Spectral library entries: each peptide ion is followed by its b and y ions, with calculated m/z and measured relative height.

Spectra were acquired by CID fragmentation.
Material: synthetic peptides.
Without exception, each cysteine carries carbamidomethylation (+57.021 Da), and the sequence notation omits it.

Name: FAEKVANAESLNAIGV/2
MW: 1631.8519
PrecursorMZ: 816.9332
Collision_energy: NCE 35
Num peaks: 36
288.192 48 y3
348.155 29 b3
359.229 19 y4
416.222 1 b8(2+)
473.272 58 y5
476.250 79 b4
524.259 4 b10(2+)
575.319 115 b5
580.801 6 b11(2+)
586.356 51 y6
637.822 87 b12(2+)
643.359 7 y13(2+)
646.356 267 b6
673.341 999 b13(2+)
673.388 999 y7
707.880 124 y14(2+)
729.883 721 b14(2+)
743.399 27 y15(2+)
758.394 181 b15(2+)
760.399 176 b7
802.430 115 y8
831.436 188 b8
873.468 110 y9
960.479 358 b9
987.511 134 y10
1047.510 76 b10
1058.548 76 y11
1157.616 23 y12
1160.595 228 b11
1274.638 105 b12
1285.711 15 y13
1345.675 197 b13
1414.754 5 y14
1458.759 10 b14
1485.791 1 y15
1515.780 1 b15

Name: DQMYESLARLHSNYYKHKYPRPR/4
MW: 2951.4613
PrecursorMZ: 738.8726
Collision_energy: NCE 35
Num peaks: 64
230.134 1 y5(3+)
244.093 71 b2
263.166 3 y4(2+)
272.172 13 y2
272.833 2 y6(3+)
318.519 1 y7(3+)
344.698 4 y5(2+)
361.217 2 y8(3+)
375.133 37 b3
408.746 13 y6(2+)
415.572 3 y9(3+)
428.273 8 y3
477.275 37 y7(2+)
515.909 35 b13(3+)
525.326 28 y4
536.951 15 y12(3+)
538.197 18 b4
541.323 16 y8(2+)
547.750 13 b9(2+)
570.263 7 b14(3+)
582.638 19 y13(3+)
604.292 16 b10(2+)
620.332 25 y14(3+)
622.854 27 y9(2+)
624.618 21 b15(3+)
667.239 19 b5
667.316 19 b16(3+)
672.366 100 y15(3+)
672.822 100 b11(2+)
688.389 41 y5
696.045 104 y16(3+)
704.386 36 y10(2+)
713.002 41 b17(3+)
716.338 36 b12(2+)
754.271 21 b6
761.407 47 y11(2+)
762.750 262 y18(3+)
773.359 48 b13(2+)
804.923 137 y12(2+)
810.055 24 b19(3+)
816.484 29 y6
842.406 18 b20(3+)
867.355 9 b7
873.453 110 y13(2+)
894.440 16 b21(3+)
903.799 999 y21(3+)
926.790 21 b22(3+)
929.995 21 y14(2+)
936.423 14 b15(2+)
938.392 21 b8
946.485 18 y22(3+)
953.543 13 y7
1000.470 24 b16(2+)
1008.045 9 y15(2+)
1043.564 4 y16(2+)
1081.638 4 y8
1094.494 7 b9
1143.622 2 y18(2+)
1207.578 14 b10
1214.579 2 b19(2+)
1244.701 1 y9
1344.636 2 b11
1389.682 1 b22(2+)
1407.764 1 y10

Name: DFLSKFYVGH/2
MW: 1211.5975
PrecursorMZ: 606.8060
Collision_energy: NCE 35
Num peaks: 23
213.098 175 y2
263.103 348 b2
296.160 2 b5(2+)
311.653 15 y5(2+)
312.167 120 y3
376.187 179 b3
419.216 103 y7(2+)
451.226 4 b7(2+)
463.219 115 b4
475.230 123 y4
500.761 9 b8(2+)
529.271 11 b9(2+)
549.293 474 y9(2+)
591.314 38 b5
622.298 459 y5
738.382 152 b6
750.393 309 y6
837.425 999 y7
901.445 121 b7
950.509 316 y8
1000.514 252 b8
1057.535 295 b9
1097.578 1 y9

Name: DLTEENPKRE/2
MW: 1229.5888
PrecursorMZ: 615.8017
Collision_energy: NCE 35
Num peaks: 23
229.118 92 b2
304.162 201 y2
322.180 20 y5(2+)
330.166 86 b3
386.701 74 y6(2+)
432.257 45 y3
451.222 127 y7(2+)
459.209 38 b4
464.225 2 b8(2+)
501.746 999 y8(2+)
529.309 810 y4
542.275 367 b9(2+)
558.288 912 y9(2+)
588.251 74 b5
643.352 668 y5
702.294 78 b6
772.395 680 y6
799.347 13 b7
901.437 414 y7
927.442 25 b8
1002.485 403 y8
1083.543 5 b9
1115.569 1 y9

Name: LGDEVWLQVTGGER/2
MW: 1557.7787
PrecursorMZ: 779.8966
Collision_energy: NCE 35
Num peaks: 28
286.140 48 b3
304.162 12 y2
361.183 48 y3
415.182 65 b4
418.204 291 y4
430.235 1 y8(2+)
514.251 131 b5
519.252 426 y5
523.275 6 y9(2+)
572.809 5 y10(2+)
618.321 354 y6
637.330 13 y11(2+)
700.330 180 b6
723.355 12 y13(2+)
746.379 596 y7
813.414 194 b7
859.463 552 y8
941.473 143 b8
1040.541 223 b9
1045.542 999 y9
1141.589 184 b10
1144.611 135 y10
1198.610 45 b11
1255.632 24 b12
1273.654 19 y11
1384.674 53 b13
1388.680 3 y12
1445.702 3 y13

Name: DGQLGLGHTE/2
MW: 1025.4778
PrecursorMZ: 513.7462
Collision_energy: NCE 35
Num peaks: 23
148.060 4 y1
173.056 20 b2
249.108 41 y2
278.640 5 y5(2+)
301.114 221 b3
307.151 3 y6(2+)
363.693 4 y7(2+)
386.167 167 y3
389.696 4 b8(2+)
414.198 339 b4
427.722 75 y8(2+)
440.220 66 b9(2+)
443.188 499 y4
471.220 110 b5
556.273 236 y5
584.304 212 b6
613.294 999 y6
641.325 28 b7
726.378 318 y7
778.384 59 b8
854.437 10 y8
879.432 47 b9
911.458 14 y9

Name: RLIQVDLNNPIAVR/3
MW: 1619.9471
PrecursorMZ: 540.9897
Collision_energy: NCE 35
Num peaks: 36
173.116 1 y3(2+)
175.119 80 y1
256.171 22 b4(2+)
270.192 13 b2
274.187 84 y2
278.184 453 y5(2+)
305.705 31 b5(2+)
335.206 154 y6(2+)
345.224 201 y3
363.219 83 b6(2+)
383.277 78 b3
392.227 92 y7(2+)
419.761 192 b7(2+)
448.769 51 y8(2+)
458.309 98 y4
476.782 204 b8(2+)
506.283 57 y9(2+)
511.335 203 b4
533.804 689 b9(2+)
555.361 999 y5
582.330 63 b10(2+)
610.404 130 b5
619.846 22 y11(2+)
638.872 99 b11(2+)
669.404 270 y6
674.391 126 b12(2+)
676.388 3 y12(2+)
723.925 304 b13(2+)
725.430 278 b6
732.930 1 y13(2+)
783.447 185 y7
838.515 105 b7
896.531 30 y8
952.557 78 b8
1011.558 20 y9
1066.600 89 b9

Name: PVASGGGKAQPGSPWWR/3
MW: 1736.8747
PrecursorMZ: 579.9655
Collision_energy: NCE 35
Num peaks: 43
175.119 3 y1
181.103 1 y2(2+)
197.128 57 b2
268.166 41 b3
274.142 1 y3(2+)
322.669 17 y4(2+)
355.198 28 b4
361.198 6 y2
363.201 1 b9(2+)
366.185 3 y5(2+)
412.219 11 b5
427.230 35 b10(2+)
443.222 90 y7(2+)
469.241 4 b6
475.756 14 b11(2+)
504.267 10 b12(2+)
507.251 7 y8(2+)
526.262 7 b7
542.770 2 y9(2+)
547.783 43 b13(2+)
606.817 2 y10(2+)
635.328 11 y11(2+)
644.330 43 y4
654.357 10 b8
663.839 58 y12(2+)
689.349 5 b15(2+)
692.349 140 y13(2+)
725.394 11 b9
731.362 28 y5
735.865 226 y14(2+)
771.384 999 y15(2+)
782.389 3 b16(2+)
788.384 15 y6
820.918 104 y16(2+)
853.453 43 b10
885.437 111 y7
950.505 1 b11
1007.527 1 b12
1013.495 11 y8
1084.532 10 y9
1094.559 3 b13
1377.691 1 b15
1383.692 1 y13

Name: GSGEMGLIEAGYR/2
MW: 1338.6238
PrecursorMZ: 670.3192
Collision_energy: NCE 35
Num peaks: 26
202.082 4 b3
331.125 89 b4
338.182 126 y2
354.687 1 y6(2+)
395.204 334 y3
411.229 2 y7(2+)
462.165 238 b5
466.241 500 y4
505.260 30 y9(2+)
519.187 80 b6
569.782 20 y10(2+)
595.283 997 y5
598.292 153 y11(2+)
632.271 352 b7
641.808 22 y12(2+)
708.367 999 y6
745.355 435 b8
821.452 231 y7
874.398 289 b9
878.473 993 y8
945.435 249 b10
1002.456 116 b11
1009.514 530 y9
1138.556 15 y10
1165.519 113 b12
1195.578 15 y11

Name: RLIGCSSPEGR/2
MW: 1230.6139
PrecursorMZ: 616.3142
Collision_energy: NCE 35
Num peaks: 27
175.119 22 y1
232.140 548 y2
270.192 48 b2
273.138 7 y5(2+)
344.184 14 b6(2+)
361.183 14 y3
383.277 46 b3
425.180 47 y8(2+)
436.226 4 b8(2+)
440.298 53 b4
458.236 145 y4
481.722 63 y9(2+)
500.748 43 b9(2+)
529.258 30 b10(2+)
538.264 137 y10(2+)
545.268 112 y5
600.329 186 b5
632.300 69 y6
687.361 81 b6
774.393 352 b7
792.331 51 y7
849.352 107 y8
871.445 24 b8
962.436 133 y9
1000.488 999 b9
1057.510 162 b10
1075.520 263 y10